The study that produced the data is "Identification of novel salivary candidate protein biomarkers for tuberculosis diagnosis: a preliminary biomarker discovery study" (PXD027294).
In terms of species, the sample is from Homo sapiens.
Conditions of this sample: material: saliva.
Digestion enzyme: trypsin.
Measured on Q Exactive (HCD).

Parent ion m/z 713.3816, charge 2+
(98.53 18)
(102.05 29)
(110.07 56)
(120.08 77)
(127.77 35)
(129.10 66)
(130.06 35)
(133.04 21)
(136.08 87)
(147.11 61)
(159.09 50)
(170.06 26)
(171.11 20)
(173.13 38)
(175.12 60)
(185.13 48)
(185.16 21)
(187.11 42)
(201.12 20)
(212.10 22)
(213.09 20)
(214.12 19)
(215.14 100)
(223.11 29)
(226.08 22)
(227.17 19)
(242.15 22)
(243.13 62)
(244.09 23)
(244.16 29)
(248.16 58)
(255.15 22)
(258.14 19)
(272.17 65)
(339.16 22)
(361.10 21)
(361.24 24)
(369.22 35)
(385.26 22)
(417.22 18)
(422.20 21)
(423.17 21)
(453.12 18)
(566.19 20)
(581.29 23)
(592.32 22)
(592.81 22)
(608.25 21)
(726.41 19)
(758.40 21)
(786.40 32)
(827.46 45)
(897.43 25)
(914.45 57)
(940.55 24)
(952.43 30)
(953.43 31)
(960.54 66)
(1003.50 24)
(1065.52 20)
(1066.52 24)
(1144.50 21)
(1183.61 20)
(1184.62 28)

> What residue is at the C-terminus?
The residue is lysine (K).

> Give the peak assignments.
147.11 is y1 +K, 248.16 is y2 +T, 361.24 is y3 +I, 726.41 is y6 +HDI, 827.46 is y7 +T, 940.55 is y8 +L, 592.32 is y10 2+ +NE, 243.13 is b2 +LE, 952.43 is b8, 1065.52 is b9 +I, 129.10 is y1-H2O, 339.16 is b3-H2O, 581.29 is b5-H2O, 215.14 is a2, 102.05 is imm. E, 110.07 is imm. H, 953.43 is b8 M+1, 1066.52 is b9 M+1

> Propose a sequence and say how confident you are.
LENELTHDIITK, firm

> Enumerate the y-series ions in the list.
y1, y2, y3, y6, y7, y8 and y10.

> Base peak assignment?
The annotation at m/z 215.14 is a2, which stands for the first 2 residues (LE), charge 1+, minus CO.